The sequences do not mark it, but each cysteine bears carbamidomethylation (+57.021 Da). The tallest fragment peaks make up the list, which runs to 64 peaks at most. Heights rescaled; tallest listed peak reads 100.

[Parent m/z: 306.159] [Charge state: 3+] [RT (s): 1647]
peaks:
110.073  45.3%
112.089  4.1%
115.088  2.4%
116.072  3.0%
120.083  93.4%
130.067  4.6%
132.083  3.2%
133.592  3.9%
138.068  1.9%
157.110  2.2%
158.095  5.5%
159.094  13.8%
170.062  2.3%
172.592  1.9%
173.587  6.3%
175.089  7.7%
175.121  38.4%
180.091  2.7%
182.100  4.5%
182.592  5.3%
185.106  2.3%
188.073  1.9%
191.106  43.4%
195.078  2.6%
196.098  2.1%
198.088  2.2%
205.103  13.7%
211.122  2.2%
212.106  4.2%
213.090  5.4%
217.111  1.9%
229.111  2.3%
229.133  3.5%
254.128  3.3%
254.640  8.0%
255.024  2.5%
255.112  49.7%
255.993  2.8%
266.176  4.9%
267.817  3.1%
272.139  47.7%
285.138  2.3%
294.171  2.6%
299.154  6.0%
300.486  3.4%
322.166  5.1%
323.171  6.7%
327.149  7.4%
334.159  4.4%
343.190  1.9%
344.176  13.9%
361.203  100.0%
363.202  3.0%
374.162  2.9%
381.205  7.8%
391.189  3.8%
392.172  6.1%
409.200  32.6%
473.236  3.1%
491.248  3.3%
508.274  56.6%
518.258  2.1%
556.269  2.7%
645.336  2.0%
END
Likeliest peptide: DRHFWR, probability 80%
Observed mass: 915.455 Da
Marked peaks: [(110.07, "immonium H"), (112.09, "immonium R-NH3"), (120.08, "immonium F"), (157.11, "y(1)-H2O"), (158.10, "y(1)-NH3"), (159.09, "immonium W"), (172.59, "y(2)-NH3++"), (175.12, "y(1)"), (196.10, "b(3)-H2O++"), (205.10, "b(3)++"), (254.13, "b(2)-H2O"), (254.64, "y(3)++"), (255.11, "b(2)-NH3"), (266.18, "internal-RH-CO"), (267.82, "y(5)+++"), (272.14, "b(2)"), (285.14, "internal-HF"), (294.17, "internal-RH"), (300.49, "p-NH3+++"), (323.17, "y(4)++"), (334.16, "internal-FW"), (343.19, "y(2)-H2O"), (344.18, "y(2)-NH3"), (361.20, "y(2)"), (381.21, "a(3)"), (391.19, "b(3)-H2O"), (392.17, "b(3)-NH3"), (409.20, "b(3)"), (491.25, "y(3)-NH3"), (508.27, "y(3)"), (556.27, "b(4)"), (645.34, "y(4)")]

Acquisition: Sample source (organism): Homo sapiens. Proteins were digested with trypsin. Dissociation method: HCD.